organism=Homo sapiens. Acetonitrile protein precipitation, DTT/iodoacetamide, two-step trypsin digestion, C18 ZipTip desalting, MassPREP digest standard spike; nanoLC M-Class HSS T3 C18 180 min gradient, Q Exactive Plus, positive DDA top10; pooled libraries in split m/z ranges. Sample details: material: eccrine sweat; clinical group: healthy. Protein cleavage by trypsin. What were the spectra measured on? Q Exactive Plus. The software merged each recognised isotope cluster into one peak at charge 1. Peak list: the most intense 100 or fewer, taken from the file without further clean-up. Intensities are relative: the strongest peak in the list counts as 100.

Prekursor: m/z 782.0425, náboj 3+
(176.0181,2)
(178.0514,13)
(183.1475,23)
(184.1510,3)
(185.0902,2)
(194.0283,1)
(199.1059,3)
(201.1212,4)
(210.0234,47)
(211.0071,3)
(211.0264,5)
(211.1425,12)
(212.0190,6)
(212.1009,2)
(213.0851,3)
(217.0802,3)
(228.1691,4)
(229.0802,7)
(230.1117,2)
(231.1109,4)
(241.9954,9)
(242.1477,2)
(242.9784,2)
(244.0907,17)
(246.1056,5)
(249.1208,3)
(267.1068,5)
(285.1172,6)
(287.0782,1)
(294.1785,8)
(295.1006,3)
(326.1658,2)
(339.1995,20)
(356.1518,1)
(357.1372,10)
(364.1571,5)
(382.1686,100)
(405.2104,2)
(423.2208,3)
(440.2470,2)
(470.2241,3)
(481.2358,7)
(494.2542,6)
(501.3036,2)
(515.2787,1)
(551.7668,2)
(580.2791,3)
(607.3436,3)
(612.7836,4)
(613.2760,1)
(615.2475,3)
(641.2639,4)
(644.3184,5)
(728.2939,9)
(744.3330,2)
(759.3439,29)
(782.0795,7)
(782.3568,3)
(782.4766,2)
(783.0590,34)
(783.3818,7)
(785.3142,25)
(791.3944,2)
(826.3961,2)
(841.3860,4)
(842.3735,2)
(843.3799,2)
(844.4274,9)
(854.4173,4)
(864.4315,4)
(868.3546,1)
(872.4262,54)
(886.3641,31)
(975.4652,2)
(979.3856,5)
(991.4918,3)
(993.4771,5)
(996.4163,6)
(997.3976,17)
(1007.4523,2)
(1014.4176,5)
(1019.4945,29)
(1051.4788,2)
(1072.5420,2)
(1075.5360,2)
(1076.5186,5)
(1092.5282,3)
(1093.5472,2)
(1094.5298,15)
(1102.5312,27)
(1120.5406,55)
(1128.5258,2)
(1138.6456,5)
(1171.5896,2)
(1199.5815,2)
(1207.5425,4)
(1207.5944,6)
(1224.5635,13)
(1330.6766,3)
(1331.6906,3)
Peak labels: y2 285.1172, y3 382.1686, y4 481.2358, y5 641.2639, y6 728.2939, y7 785.3142, y8 886.3641, y9 1014.4176, y11 1224.5635, y11 2+ 612.7836, b5 515.2787, b6 644.3184, b7 759.3439, b8 872.4262, b9 1019.4945, b10 1120.5406, b12 1330.6766, y2-H2O 267.1068, y3-H2O 364.1571, y8-H2O 868.3546, y9-H2O 996.4163, y9-NH3 997.3976, y15-NH3 2+ 842.3735, b8-H2O 854.4173, b10-H2O 1102.5312, b10-H2O 2+ 551.7668, b11-H2O 1199.5815, a8 844.4274, int. PL-CO 183.1475, int. TP 199.1059, int. LS 201.1212, int. PL 211.1425, int. QT-H2O 212.1009, int. SE 217.0802, int. QT 230.1117, int. FT-H2O 231.1109, int. LQ 242.1477, int. TGS 246.1056, int. FT 249.1208, int. VPE 326.1658, int. PLQ 339.1995, int. TPLQ 440.2470, int. PL-CO M+1 184.1510, b12 M+1 1331.6906
Peptide: KGLSEEDIFTPLQTGSC[+57.0215]VPEH
Confidence: 0.99
Elemental formula: C101H158N26O36S | Monoisotopic mass: 2343.1053 Da | Precursor mass error: +0.2 ppm | Backbone bonds with an ion: 14 of 20 | Protein: Odorant-binding protein 2b (OBP2B, Q9NPH6) | Precursor neutral mass: 2343.106 Da